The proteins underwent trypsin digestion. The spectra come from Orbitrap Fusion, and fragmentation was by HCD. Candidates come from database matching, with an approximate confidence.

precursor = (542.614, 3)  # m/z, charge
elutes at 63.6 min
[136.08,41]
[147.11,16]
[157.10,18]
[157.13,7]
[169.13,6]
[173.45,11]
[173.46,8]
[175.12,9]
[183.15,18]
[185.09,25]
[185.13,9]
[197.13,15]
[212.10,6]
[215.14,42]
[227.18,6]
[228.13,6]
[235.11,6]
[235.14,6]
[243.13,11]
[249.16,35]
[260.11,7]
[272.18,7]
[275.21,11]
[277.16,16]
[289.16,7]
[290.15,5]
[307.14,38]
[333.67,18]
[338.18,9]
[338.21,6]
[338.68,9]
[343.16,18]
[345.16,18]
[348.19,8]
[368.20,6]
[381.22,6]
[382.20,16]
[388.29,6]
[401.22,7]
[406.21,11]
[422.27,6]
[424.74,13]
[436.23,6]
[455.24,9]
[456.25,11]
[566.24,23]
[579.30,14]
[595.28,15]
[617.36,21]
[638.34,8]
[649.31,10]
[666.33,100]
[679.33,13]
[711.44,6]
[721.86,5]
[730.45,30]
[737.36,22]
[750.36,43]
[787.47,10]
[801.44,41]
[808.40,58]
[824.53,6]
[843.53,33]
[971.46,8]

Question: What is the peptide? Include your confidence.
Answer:
1) SPNRPNPIAIC[Carbamidomethyl]VC[Carbamidomethyl]K (very high, 99%)

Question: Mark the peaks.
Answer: 147.11 is y1+ | 157.10 is a2+ | 185.09 is b2+ | 307.14 is y2+ | 333.67 is b6++ | 345.16 is AIC[Carbamidomethyl] internal | 368.20 is PNR internal | 382.20 is b7++ | 406.21 is y3+ | 455.24 is b4+ | 566.24 is y4+ | 579.30 is PNRPN internal | 638.34 is a6+ | 649.31 is b6-NH3+ | 666.33 is b6+ | 679.33 is y5+ | 750.36 is y6+
Probably mixed in: LYAAAGAEYR (2+, m/z 542.77): 175.12 is y1+ | 277.16 is b2+ | 338.18 is y2+ | 348.19 is b3+ | 595.28 is y5+ | 737.36 is y7+ | 808.40 is y8+ | 971.46 is y9+